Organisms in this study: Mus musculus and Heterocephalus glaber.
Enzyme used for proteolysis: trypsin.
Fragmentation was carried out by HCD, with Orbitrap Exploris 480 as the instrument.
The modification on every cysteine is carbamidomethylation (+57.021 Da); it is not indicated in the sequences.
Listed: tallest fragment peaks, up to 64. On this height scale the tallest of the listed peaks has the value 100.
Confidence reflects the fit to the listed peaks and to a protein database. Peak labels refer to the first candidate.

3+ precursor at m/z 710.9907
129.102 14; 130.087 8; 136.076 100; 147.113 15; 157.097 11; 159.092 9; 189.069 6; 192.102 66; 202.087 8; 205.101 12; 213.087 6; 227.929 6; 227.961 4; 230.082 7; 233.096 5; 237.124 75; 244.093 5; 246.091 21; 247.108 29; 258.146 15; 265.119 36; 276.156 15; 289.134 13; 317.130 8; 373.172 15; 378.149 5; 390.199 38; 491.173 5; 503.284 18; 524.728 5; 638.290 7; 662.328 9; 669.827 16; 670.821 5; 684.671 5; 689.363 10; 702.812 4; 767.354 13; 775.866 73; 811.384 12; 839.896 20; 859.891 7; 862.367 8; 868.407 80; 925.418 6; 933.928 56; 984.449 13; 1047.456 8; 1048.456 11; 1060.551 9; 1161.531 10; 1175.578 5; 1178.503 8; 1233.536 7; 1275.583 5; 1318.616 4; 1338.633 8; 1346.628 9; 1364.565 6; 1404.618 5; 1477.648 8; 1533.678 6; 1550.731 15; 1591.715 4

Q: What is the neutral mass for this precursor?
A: 2129.950 Da [(m/z − 1.00728) × 3].

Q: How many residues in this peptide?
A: It has 18 residues.

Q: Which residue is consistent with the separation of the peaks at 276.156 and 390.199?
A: The residue mass of asparagine (N) is 114.043, which matches the gap of 114.043.

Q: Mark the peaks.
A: y1 +K at 147.113 | y2 +E at 276.156 | y3 +N at 390.199 | y4 +L at 503.284 | y5 +W at 689.363 | y8 +RSQ at 1060.551 | y9 +D at 1175.578 | y10^2+ +Y at 669.827 | y12 +PD at 1550.731 | y12^2+ at 775.866 | y13^2+ +A at 811.384 | y14^2+ +G at 839.896 | y15^2+ +G at 868.407 | y16^2+ +M at 933.928 | y17^2+ +T at 984.449 | b2 +YT at 265.119 | y1-H2O at 129.102 | y1-NH3 at 130.087 | y2-H2O at 258.146 | y3-NH3 at 373.172 | y12-NH3^2+ at 767.354 | y15-NH3^2+ at 859.891 | y16-NH3^2+ at 925.418 | b2-H2O at 247.108 | b3-H2O at 378.149 | a2 at 237.124 | int(MG) at 189.069 | int(TM-CO) at 205.101 | int(PD) at 213.087 | int(TM) at 233.096 | int(NE) at 244.093 | int(MGG) at 246.091 | int(MGGA) at 317.130 | imm. Y at 136.076 | imm. W at 159.092

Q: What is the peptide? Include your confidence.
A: YTMGGAPDYDRSQWLNEK, probability 0.99

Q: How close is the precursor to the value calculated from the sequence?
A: The theoretical m/z is 710.9898, which gives an error of +1.2 ppm.

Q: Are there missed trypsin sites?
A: The peptide has 1, after R11.

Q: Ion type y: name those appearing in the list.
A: y1, y2, y3, y4, y5, y8, y9, y10, y12, y13, y14, y15, y16 and y17.